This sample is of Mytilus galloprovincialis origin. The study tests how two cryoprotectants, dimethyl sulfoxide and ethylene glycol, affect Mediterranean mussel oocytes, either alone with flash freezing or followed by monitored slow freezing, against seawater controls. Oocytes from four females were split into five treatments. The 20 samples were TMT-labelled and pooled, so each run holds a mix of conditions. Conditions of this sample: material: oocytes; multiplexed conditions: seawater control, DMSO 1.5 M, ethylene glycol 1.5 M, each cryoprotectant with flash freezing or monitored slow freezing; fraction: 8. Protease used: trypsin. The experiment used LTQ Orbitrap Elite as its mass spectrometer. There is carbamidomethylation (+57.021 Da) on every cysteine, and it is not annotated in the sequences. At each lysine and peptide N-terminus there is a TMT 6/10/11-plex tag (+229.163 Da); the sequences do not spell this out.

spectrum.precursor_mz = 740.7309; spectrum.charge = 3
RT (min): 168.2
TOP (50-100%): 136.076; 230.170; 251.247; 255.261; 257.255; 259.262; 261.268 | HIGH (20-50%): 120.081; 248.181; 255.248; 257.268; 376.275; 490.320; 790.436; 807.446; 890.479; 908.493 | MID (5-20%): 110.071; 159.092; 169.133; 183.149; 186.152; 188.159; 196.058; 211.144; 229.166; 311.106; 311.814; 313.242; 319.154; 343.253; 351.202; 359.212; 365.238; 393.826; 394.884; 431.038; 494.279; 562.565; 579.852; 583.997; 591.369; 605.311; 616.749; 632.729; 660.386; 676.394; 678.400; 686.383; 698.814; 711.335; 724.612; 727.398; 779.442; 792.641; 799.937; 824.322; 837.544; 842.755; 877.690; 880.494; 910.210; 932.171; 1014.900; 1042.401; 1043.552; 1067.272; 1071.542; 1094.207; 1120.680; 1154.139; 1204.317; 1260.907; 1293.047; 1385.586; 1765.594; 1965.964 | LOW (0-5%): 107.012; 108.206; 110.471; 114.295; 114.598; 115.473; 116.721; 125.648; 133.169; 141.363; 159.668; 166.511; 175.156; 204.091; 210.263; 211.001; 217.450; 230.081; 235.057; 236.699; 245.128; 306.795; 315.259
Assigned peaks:
120.08: imm(F)
136.08: imm(Y)
159.09: imm(W)
230.17: cleaved tag
315.26: a1
343.25: b1
376.28: y1
490.32: b2
591.37: b3
660.39: b4-H2O
676.39: y3
678.40: b4
779.44: a5
790.44: y4
807.45: b5
880.49: a6
890.48: b6-H2O
908.49: b6
1043.55: a7
1071.54: b7
Suggested sequence: LFTSETYM(+15.99)LVNWNK
Match confidence: 0.99
PTMs: oxidation on M8
Intensity explained: 39%
Bond coverage: 10 of 13
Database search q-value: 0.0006
Protein match: VWFD domain-containing protein (MGAL_10B092382A, A0A8B6HNF8)
Position in protein: 1897-1910
Organism: Mytilus galloprovincialis
Precursor neutral mass: 2219.171 Da